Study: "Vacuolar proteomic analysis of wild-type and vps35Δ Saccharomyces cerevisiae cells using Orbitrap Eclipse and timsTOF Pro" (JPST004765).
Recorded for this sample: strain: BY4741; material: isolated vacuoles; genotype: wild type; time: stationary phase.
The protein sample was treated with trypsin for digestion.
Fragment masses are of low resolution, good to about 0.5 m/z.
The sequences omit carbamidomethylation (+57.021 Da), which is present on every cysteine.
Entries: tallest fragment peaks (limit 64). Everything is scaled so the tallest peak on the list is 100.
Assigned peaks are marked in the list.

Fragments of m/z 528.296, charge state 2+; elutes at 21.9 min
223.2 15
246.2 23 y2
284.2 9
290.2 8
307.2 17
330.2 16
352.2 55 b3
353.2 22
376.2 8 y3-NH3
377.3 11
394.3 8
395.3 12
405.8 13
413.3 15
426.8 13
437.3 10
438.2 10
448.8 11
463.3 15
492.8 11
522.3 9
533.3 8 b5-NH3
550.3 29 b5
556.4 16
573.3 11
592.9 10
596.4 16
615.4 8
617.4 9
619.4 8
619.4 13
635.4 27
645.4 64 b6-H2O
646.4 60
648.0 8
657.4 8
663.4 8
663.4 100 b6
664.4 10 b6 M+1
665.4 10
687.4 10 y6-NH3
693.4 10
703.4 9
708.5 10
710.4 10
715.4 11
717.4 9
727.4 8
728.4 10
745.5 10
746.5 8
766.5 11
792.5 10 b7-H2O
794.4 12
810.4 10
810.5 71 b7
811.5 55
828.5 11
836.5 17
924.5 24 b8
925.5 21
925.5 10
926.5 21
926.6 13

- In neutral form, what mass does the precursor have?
  The calculation (m/z − 1.00728) × 2 returns 1054.577 Da.

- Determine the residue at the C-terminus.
  Residue: leucine or isoleucine (L/I).

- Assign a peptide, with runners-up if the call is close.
  TLHPTLFNL (prob. 99%)